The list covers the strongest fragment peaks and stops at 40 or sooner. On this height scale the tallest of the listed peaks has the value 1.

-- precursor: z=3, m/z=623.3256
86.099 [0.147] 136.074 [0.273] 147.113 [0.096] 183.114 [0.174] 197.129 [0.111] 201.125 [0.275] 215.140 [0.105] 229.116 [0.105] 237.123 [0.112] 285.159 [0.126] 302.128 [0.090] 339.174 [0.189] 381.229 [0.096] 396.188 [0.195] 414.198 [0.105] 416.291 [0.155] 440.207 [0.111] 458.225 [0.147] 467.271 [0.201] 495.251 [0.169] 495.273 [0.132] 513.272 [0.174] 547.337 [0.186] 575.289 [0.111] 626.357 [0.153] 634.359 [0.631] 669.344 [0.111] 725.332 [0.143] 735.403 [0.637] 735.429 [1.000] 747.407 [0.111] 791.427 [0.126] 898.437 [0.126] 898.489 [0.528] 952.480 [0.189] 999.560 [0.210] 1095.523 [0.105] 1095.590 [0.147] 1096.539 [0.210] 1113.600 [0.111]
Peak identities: 735.403 is y7, 634.359 is y6, 201.125 is a2, 136.074 is Imm-Y, 1096.539 is y10-NH3, 396.188 is b4-H2O, 952.480 is b9-H2O, 547.337 is y5, 513.272 is b5, 495.251 is b5-H2O, 416.291 is y4, 626.357 is b6, 86.099 is Imm-L/I, 458.225 is LENT internal, 285.159 is VQG internal, 669.344 is y12-H2O^2, 229.116 is b2, 414.198 is b4, 147.113 is y1
Candidates:
#1 EVQGVLENTYTSMGIVK (confident, 99%)
Modifications: none; Chemical formula: C81H134N20O28S; Calculated mass: 1866.9397 Da; Precursor mass error: +8.2 ppm; Share of listed intensity explained: 50%; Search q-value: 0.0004; Neutral mass: 1866.955 Da; Residues whose order the peaks leave open: E1-V2, Q3-G4, E7-Y10, G14-V16

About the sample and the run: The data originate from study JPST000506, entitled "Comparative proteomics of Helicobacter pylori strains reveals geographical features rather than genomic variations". Recorded for this sample: organism: Helicobacter pylori. The proteins were cleaved with trypsin.